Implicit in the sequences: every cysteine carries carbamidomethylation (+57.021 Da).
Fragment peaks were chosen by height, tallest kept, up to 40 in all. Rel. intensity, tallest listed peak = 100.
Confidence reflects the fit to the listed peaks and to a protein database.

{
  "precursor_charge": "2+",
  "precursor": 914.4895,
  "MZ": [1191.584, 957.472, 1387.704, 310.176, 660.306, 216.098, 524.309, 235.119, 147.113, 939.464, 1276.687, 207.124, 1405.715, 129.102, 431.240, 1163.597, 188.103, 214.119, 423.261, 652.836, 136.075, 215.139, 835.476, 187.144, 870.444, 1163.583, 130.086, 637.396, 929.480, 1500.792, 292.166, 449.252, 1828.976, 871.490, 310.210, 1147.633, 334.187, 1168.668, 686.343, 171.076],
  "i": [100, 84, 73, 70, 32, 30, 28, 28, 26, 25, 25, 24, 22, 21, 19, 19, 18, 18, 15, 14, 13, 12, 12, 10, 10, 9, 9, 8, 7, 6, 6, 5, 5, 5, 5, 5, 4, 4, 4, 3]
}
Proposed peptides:
  NTSSNRPLSPHLTIYK (confidence 0.99)
Modifications: none
Molecular formula: C80H130N24O25
Monoisotopic mass: 1826.9639 Da
Cleavages seen: 9 of 15
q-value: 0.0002
Protein match: Succinate dehydrogenase cytochrome b560 subunit, mitochondrial (Sdhc, Q9CZB0)
Residues whose order the peaks leave open: N1-T2, S3-R6, P7-L8, P10-H11
Interpreted peaks: 129.10 [y1-H2O], 130.09 [y1-NH3], 136.08 [immonium Y], 147.11 [y1], 187.14 [internal-LT-CO], 188.10 [a2], 207.12 [internal-PH-CO], 215.14 [internal-LT], 216.10 [b2], 235.12 [internal-PH], 292.17 [y2-H2O], 310.18 [y2], 423.26 [y3], 449.25 [internal-PHLT], 524.31 [y4], 637.40 [y5], 652.84 [b12²⁺], 660.31 [b6], 870.44 [b8], 929.48 [a9], 939.46 [b9-H2O], 957.47 [b9], 1163.60 [a11], 1168.67 [y10], 1191.58 [b11], 1387.70 [b13-H2O], 1405.72 [b13], 1500.79 [b14-H2O]

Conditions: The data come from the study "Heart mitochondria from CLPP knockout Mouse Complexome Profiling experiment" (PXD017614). The sample derives from Mus musculus. Experimental condition: material: heart mitochondria; extract: digitonin, BN-PAGE gel slices. Proteolysis was carried out with trypsin. Data acquired on Q Exactive. Fragment m/z values are singly charged equivalents where a charge could be assigned, and as recorded otherwise.